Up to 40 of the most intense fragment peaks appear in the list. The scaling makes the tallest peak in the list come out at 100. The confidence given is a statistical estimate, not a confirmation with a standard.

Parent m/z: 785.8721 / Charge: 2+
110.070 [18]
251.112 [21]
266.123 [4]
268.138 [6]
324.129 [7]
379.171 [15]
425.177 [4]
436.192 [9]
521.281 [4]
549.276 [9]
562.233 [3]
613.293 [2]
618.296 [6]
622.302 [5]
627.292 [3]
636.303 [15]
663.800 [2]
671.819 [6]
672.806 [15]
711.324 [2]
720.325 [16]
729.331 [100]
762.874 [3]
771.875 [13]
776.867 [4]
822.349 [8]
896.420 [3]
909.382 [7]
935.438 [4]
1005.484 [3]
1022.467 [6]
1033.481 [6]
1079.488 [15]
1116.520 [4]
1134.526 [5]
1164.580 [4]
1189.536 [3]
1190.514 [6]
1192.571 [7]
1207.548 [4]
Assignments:
521.281: a5+
549.276: b5+
562.233: y4+
618.296: b6-H2O+
636.303: b6+
776.867: p-H2O++
822.349: y6+
896.420: b8+
935.438: y7+
1022.467: y8+
Peptide call: FTRGSSLM(ox)IAFC(nem)P
Certainty: favoured
Runners-up: none found

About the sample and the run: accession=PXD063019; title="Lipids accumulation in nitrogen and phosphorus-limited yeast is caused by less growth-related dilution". Organisms in this study: Yarrowia lipolytica and Rhodotorula toruloides. Experimental condition: strain: IFO0880; material: cells; method: label-free data-dependent acquisition, Orbitrap Fusion Lumos. Cleavage enzyme: trypsin. MS/MS fragmentation: HCD.